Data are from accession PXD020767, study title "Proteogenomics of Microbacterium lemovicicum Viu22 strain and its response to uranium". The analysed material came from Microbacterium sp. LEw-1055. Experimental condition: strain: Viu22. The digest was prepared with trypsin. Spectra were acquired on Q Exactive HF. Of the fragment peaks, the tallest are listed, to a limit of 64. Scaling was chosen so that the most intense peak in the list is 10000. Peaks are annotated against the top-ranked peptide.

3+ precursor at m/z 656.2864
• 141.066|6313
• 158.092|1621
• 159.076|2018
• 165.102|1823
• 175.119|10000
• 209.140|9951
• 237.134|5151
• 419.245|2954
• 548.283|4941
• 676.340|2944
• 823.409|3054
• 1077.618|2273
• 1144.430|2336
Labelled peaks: 175.12 [y1] | 419.25 [y3] | 548.28 [y4] | 676.34 [y5] | 823.41 [y6] | 1144.43 [b10] | 158.09 [y1-NH3] | 159.08 [a2]
Putative peptide: ADDDRSPEEEFQELMR
Confidence: 90%
Modified residues: none; Molecular formula: C80H123N23O33S; Monoisotopic mass: 1965.8374 Da; Precursor mass error: -0.0 ppm; Backbone bonds with an ion: 5 of 15; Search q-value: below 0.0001